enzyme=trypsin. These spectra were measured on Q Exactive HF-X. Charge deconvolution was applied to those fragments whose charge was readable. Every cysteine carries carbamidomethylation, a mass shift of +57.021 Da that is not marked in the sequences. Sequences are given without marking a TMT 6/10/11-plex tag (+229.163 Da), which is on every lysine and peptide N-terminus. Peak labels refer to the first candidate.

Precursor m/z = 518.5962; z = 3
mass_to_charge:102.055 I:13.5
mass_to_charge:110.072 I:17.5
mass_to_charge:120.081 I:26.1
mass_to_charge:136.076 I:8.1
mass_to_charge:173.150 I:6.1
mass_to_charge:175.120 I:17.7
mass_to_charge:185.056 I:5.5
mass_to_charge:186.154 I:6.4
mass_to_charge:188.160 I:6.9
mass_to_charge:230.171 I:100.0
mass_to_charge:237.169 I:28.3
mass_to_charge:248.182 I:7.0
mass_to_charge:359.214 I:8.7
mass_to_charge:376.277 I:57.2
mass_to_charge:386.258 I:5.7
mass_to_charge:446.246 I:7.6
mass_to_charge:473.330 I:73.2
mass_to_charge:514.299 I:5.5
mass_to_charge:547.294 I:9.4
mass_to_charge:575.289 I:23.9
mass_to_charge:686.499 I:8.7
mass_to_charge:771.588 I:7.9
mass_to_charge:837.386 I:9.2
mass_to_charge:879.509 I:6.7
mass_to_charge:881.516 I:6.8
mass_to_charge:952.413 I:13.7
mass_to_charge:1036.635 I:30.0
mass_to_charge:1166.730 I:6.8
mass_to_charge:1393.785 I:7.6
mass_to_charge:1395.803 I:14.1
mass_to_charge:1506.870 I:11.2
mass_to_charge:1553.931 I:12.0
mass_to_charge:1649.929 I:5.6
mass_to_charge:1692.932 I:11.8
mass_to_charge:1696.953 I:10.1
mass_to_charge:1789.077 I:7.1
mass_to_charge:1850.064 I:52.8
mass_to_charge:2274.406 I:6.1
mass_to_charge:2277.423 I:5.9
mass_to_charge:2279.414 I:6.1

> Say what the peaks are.
y1 +K (376.277), y2 +P (473.330), y2 2+ (237.169), b1 +E (359.214), b2 +S (446.246), b3 +E (575.289), b5 +FD (837.386), b6 +D (952.413), a3 (547.294), imm. E (102.055), imm. F (120.081), intact tag (230.171)

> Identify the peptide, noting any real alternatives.
ESEFDDEPK
Reliability: very high

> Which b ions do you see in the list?
b1, b2, b3, b5 and b6.

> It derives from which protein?
Thyroid hormone receptor-associated protein 3 (THRAP3, Q9Y2W1), residues 443 to 451.

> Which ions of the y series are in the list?
y1 and y2.

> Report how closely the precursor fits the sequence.
The error is +0.3 ppm, given a calculated m/z of 518.5960.